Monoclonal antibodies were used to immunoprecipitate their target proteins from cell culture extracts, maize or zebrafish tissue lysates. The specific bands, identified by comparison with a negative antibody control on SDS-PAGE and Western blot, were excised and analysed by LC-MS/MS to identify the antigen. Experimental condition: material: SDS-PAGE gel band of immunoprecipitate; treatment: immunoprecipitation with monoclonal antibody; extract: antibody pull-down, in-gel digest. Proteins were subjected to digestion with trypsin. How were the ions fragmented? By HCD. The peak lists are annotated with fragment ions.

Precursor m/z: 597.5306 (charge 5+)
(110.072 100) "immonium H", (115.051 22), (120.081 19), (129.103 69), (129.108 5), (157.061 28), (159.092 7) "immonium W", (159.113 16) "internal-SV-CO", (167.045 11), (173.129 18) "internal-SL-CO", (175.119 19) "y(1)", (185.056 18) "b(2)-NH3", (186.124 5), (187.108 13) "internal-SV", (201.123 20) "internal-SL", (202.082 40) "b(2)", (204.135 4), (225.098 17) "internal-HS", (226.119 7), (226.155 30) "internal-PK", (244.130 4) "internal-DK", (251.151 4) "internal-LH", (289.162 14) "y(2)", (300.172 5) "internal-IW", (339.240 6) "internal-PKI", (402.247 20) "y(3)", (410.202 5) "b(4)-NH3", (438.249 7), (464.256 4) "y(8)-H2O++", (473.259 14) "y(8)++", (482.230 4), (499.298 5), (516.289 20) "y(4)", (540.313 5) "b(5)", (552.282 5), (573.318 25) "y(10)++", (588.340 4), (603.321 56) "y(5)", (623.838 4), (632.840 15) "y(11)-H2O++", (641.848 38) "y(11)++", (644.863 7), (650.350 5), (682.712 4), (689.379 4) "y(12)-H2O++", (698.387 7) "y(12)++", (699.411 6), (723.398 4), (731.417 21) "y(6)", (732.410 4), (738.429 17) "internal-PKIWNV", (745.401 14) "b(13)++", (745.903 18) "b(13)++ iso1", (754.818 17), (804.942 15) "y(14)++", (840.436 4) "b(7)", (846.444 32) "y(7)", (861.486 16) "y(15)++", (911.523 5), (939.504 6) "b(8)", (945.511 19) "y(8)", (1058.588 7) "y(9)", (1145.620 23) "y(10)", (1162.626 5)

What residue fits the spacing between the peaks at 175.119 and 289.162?
With a residue mass of 114.043, asparagine (N) matches the gap of 114.043.

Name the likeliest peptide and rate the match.
SNPKIWNVHSVLNVLHSLVDKSNINR - near certain, 99%

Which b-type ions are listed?
b2, b5, b7, b8 and b13.

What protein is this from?
Eukaryotic translation initiation factor 3 subunit L (EIF3L, Q9Y262, Homo sapiens), residues 217 to 242.